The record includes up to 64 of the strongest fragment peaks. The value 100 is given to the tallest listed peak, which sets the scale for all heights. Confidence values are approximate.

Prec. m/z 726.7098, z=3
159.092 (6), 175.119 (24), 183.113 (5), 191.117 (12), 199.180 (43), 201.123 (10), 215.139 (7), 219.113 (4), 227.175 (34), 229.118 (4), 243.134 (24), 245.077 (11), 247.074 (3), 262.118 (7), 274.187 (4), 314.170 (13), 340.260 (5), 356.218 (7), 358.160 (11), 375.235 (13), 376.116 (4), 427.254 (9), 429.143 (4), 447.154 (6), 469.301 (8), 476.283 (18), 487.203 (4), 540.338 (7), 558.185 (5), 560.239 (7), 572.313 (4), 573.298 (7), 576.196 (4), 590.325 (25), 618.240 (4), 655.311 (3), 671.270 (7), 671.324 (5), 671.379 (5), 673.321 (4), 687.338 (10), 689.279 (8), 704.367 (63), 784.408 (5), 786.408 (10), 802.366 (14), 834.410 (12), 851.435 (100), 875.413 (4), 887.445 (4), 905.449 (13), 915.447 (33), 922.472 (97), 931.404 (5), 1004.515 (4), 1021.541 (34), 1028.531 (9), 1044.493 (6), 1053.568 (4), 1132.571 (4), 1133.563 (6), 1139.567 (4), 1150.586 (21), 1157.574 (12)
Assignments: 175.119 y1 | 274.187 y2 | 375.235 y3 | 476.283 y4 | 590.325 y5 | 704.367 y6 | 851.435 y7 | 922.472 y8 | 1021.541 y9 | 1150.586 y10 | 227.175 b2 | 340.260 b3 | 469.301 b4 | 540.338 b5 | 671.379 b6 | 786.408 b7 | 915.447 b8 | 1028.531 b9 | 1157.574 b10 | 572.313 y5-18 | 573.298 y5-17 | 687.338 y6-17 | 834.410 y7-17 | 905.449 y8-17 | 1004.515 y9-17 | 1132.571 y10-18 | 1133.563 y10-17 | 1139.567 b10-18 | 199.180 a2 | 183.113 int TV-18 | 191.117 int AF-28 | 201.123 int TV | 215.139 int LE-28 | 219.113 int AF | 229.118 int EV | 243.134 int LE | 245.077 int DE | 247.074 int MD | 262.118 int FN | 314.170 int LEA | 356.218 int LLE | 358.160 int DEL | 376.116 int MDE | 427.254 int LLEA | 447.154 int EAMD | 487.203 int DELE
Peptide candidates:
1) LLLEAMDELEVAFNNTTVR | 99%
Elemental formula: C95H156N24O32S
Monoisotopic mass: 2177.1038 Da
Explained intensity: 89%
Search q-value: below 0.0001
Organism: Dicentrarchus labrax
Observed mass: 2177.108 Da
Order not fixed by the main ion series: none

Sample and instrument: Sample: Dicentrarchus labrax. Digestion enzyme: trypsin. The data come from Q Exactive.